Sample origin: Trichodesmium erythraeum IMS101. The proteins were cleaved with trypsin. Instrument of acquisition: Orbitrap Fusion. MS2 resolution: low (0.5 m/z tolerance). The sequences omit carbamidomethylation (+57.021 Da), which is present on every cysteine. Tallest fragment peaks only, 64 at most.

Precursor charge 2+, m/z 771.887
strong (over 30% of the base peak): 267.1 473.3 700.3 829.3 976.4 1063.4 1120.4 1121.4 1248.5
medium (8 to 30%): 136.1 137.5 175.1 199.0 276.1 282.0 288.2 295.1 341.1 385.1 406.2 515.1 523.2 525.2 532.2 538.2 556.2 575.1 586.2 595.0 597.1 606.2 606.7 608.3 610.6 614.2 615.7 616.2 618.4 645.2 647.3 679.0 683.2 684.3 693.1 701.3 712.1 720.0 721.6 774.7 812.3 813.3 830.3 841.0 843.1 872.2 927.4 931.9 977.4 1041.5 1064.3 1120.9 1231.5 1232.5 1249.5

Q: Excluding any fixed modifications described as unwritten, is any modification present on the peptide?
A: Negative.

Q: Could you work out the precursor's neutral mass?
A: It comes to 1541.759 Da, via (m/z − 1.00728) × 2.

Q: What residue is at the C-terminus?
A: That is arginine (R).

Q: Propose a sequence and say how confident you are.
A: FFQGSFENLANIR - confident

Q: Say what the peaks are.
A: y1+ (175.1), a2+ (267.1), y2+ (288.2), b2+ (295.1), y3-NH3+ (385.1), b3-NH3+ or y7-H2O++ (406.2), y4+ (473.3), y9++ (532.2), y5+ (586.2), y6+ (700.3), y6+ 13C (701.3), y7-NH3+ (812.3), y7+ (829.3), y7+ 13C (830.3), b7+ (843.1), y8+ (976.4), y8+ 13C (977.4), y9+ (1063.4), y9+ 13C (1064.3), y10+ (1120.4), y11-NH3+ (1231.5), y11-NH3+ 13C (1232.5), y11+ (1248.5), y11+ 13C (1249.5)

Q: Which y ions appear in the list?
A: y1, y2, y4, y5, y6, y7, y8, y9, y10 and y11.

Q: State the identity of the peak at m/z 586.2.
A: The ion observed at m/z 586.2 is y5+. It represents the last 5 residues (LANIR), charge 1+.

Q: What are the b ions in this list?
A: b2 and b7.

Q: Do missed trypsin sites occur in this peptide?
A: No missed sites.